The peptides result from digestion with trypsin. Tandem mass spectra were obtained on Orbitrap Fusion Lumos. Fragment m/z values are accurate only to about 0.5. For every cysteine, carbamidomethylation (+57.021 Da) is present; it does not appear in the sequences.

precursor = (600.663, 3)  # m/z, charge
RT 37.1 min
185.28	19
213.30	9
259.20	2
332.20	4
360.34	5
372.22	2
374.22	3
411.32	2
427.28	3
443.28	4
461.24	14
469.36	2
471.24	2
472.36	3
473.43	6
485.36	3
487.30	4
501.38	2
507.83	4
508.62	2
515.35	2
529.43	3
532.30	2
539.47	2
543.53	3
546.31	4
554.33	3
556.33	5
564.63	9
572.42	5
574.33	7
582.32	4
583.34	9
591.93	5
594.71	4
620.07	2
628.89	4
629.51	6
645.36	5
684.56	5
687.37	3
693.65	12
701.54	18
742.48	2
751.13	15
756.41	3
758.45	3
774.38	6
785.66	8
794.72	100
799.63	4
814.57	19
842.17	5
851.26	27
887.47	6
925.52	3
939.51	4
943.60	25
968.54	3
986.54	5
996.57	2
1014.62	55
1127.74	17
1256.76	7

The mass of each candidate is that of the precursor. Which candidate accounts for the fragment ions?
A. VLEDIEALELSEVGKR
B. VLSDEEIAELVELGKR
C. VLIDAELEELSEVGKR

Option B. How many b and y ions match? 5 for A, 18 for B and 4 for C.

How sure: 99%
Peaks accounted for: 185.28 a2+; 213.30 b2+; 360.34 y3+; 472.36 y8++; 473.43 y4+; 507.83 y9++; 564.63 y10++; 628.89 y11++; 645.36 a6+; 693.65 y12++; 701.54 y6+; 751.13 y13++; 758.45 a7+; 794.72 y14++; 814.57 y7+; 851.26 y15++; 943.60 y8+; 968.54 b9-H2O+; 986.54 b9+; 1014.62 y9+; 1127.74 y10+; 1256.76 y11+